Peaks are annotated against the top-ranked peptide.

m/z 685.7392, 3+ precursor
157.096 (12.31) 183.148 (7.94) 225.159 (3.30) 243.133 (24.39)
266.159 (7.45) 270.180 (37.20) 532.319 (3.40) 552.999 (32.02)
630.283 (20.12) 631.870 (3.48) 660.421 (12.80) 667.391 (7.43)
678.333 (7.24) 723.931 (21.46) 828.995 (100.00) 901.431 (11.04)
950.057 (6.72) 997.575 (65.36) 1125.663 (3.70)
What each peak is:
997.575  y_9
1125.663  y_10 +K
631.870  y_11²⁺ +H
667.391  y_12²⁺ +A
723.931  y_13²⁺ +L
828.995  y_15²⁺ +PI
950.057  y_17²⁺ +LE
157.096  b_2 +GV
270.180  b_3 +L
243.133  LE internal
266.159  HK internal
532.319  PILAH internal
660.421  PILAHK internal
Peptide call: GVLEPILAHKPQSLVIANR
Match probability: 90%
Precursor mass error: -2.1 ppm
Bonds covered: 8 of 18
Stretches of unproven order: G1-V2, P5-I6, P11-R19

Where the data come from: Species of origin: Pseudomonas putida KT2440. enzyme=trypsin. The data come from LTQ Orbitrap XL.